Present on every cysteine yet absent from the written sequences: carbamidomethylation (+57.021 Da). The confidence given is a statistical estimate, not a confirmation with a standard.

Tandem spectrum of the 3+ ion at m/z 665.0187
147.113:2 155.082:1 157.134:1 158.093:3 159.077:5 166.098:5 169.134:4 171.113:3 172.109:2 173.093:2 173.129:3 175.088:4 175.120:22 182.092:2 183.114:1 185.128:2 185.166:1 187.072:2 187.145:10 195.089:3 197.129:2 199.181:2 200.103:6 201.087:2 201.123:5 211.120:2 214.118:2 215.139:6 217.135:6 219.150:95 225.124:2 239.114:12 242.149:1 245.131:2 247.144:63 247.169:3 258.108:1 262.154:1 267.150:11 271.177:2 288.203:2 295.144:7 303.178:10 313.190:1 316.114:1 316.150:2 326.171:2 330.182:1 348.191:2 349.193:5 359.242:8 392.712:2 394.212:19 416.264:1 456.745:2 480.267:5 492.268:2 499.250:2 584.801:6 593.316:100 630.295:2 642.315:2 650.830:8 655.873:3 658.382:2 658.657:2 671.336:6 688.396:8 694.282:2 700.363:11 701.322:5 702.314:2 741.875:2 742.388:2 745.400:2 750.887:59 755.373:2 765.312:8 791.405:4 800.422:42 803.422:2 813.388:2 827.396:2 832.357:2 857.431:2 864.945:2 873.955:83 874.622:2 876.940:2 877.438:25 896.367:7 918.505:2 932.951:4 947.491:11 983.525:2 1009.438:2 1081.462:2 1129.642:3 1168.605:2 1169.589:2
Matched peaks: internal AL-CO 157.134, y1-NH3 158.093, internal EA-CO 173.093, internal VT-CO 173.129, y1 175.120, internal VT-H2O 183.114, internal AL 185.128, internal EA 201.087, internal VT 201.123, a2 219.150, b2 247.144, internal FF-CO 267.150, y2-NH3 271.177, y2 288.203, internal FF 295.144, internal TVD 316.150, internal FVT-H2O 330.182, internal FVT 348.191, y3 359.242, b3 394.212, y8^2+ 480.267, y10-NH3^2+ 584.801, y10^2+ 593.316, y11-NH3^2+ 642.315, y11^2+ 650.830, y6 688.396, y12^2+ 700.363, y13-H2O^2+ 741.875, y13^2+ 750.887, y14^2+ 800.422, y7 803.422, y15-H2O^2+ 864.945, y15^2+ 873.955, y16^2+ 947.491, y10-NH3 1168.605
Best match: VFFVTVDPERDTVEALR
Confidence in the match: firm, 99%
Mods: none; Formula: C90H141N23O28; Calculated mass: 1992.0316 Da; Share of listed intensity explained: 73%; Bonds covered: 13 of 16; Protein: Electron transport protein SCO1/SenC (Pden_4443, A1BAG3); Neutral mass: 1992.034 Da; Order taken from the database: P8-E9, T12-E14

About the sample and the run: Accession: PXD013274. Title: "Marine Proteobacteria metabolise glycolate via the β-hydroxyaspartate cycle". The sample originates from Paracoccus denitrificans PD1222. The study asks how marine Proteobacteria assimilate glyoxylate derived from glycolate, and proposes the β-hydroxyaspartate cycle. The proteome of Paracoccus denitrificans grown on glycolate was compared with growth on succinate, with four replicate cultures per carbon source. Conditions of this sample: strain: PD1222; material: cells; time: mid-exponential phase; extract: SDS lysate, tryptic peptides (SP3). For digestion, trypsin was used. Note that the instrument was Q Exactive.